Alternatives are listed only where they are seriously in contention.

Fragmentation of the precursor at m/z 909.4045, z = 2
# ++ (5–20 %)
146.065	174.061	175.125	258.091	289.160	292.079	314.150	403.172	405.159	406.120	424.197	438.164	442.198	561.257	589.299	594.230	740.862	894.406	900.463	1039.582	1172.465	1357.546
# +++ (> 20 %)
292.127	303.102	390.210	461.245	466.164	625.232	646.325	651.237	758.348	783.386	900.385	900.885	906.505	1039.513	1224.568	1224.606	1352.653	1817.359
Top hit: (+42.01)-MEYQGQQQHGQATNR (99%)
PTMs: acetylation on the N-terminus
Theoretical neutral mass: 1816.7911 Da
Matched intensity: 65%
Bonds covered: 12 of 14
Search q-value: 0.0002
Residues the ladder does not order: N14-R15
Marked peaks: y2 = 289.16; y3 = 390.21; y4 = 461.25; y5 = 589.30; y6 = 646.33; y7 = 783.39; y9 = 1039.51; y11 = 1224.57; y12 = 1352.65; y13++ = 758.35; b1 = 174.06; b2 = 303.10; b3 = 466.16; b4 = 594.23; b5 = 651.24; b9 = 1172.47; b11 = 1357.55; y8-NH3 = 894.41; a1 = 146.07; a3 = 438.16; p-H2O++ = 900.39; p-NH3++ = 900.89; internal-YQ = 292.13

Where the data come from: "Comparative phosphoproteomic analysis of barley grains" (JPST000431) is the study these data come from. enzyme=trypsin. The instrument used was TripleTOF 5600.